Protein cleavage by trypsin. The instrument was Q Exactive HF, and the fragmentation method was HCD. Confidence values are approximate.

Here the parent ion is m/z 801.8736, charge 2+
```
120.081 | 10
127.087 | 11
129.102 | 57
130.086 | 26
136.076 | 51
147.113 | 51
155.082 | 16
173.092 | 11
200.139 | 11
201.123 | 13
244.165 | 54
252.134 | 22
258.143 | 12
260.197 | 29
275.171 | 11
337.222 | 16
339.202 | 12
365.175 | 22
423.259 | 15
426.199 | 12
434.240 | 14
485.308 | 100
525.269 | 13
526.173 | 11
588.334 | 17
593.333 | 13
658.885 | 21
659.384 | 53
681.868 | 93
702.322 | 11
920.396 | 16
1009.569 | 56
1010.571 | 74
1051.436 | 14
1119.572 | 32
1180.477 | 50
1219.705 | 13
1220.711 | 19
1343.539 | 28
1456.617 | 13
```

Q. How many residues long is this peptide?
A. 13 residues.

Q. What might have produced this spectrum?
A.
#1 GMLREDSMMEYLK 0.99

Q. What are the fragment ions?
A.
mz,ion
129.102,y1-H2O
130.086,y1-NH3
136.076,imm(Y)
147.113,y1
260.197,y2
423.259,y3
702.322,b6
920.396,b8
1051.436,b9
1180.477,b10
1343.539,b11
1456.617,b12
Looks chimeric with: EVGPPLPQEAVPLQK/2 at m/z 801.45, with y2 275.171, y4 485.308, b6 593.333, y9 1009.569, y11 1219.705